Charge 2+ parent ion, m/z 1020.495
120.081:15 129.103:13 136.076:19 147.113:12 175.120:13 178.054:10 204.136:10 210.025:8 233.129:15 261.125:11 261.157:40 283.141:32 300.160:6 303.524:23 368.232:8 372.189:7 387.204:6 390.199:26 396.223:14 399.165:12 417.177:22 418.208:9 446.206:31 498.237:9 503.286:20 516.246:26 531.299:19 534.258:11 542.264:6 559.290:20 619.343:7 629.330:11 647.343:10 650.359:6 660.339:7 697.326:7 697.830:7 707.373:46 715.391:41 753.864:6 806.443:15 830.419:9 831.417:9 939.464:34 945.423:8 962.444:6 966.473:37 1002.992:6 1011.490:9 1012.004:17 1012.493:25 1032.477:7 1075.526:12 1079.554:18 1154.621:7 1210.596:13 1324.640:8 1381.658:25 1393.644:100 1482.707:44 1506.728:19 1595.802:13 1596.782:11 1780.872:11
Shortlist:
- EGFTVLPYTSDDPMQALR (0.90)
Modifications: none; Molecular formula: C90H138N22O30S; Matched intensity: 32%; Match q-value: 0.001; Source protein: Thiazole synthase (thiG, A0ABT6TCP9); Location: 129-146; Order not shown by the fragments: E1-V5, P7-T9, S10-D11, P13-L17
Fragment matches: 175.120 [y(1)+], 715.391 [y(6)+], 830.419 [y(7)+], 1032.477 [y(9)+], 1393.644 [y(12)+], 697.326 [y(12)++], 1506.728 [y(13)+], 753.864 [y(13)++], 534.258 [b(5)+], 647.343 [b(6)+], 417.177 [b(4)-H2O+], 516.246 [b(5)-H2O+], 629.330 [b(6)-H2O+], 619.343 [a(6)+], 1011.490 [precursor-H2O++], 120.081 [immonium F], 136.076 [immonium Y], 697.830 [y(12)++ isotope], 831.417 [y(7)+ isotope]

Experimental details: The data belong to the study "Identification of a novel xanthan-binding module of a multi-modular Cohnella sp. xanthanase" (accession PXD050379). The sample was prepared from Cohnella sp. Experimental condition: strain: 56 VKM B-36720; genome: JAZDQE000000000; material: culture supernatant (secretome); extract: in-gel tryptic digest. Proteolysis was carried out with trypsin. The peptide ions were fragmented by HCD; the mass spectrometer was Q Exactive HF.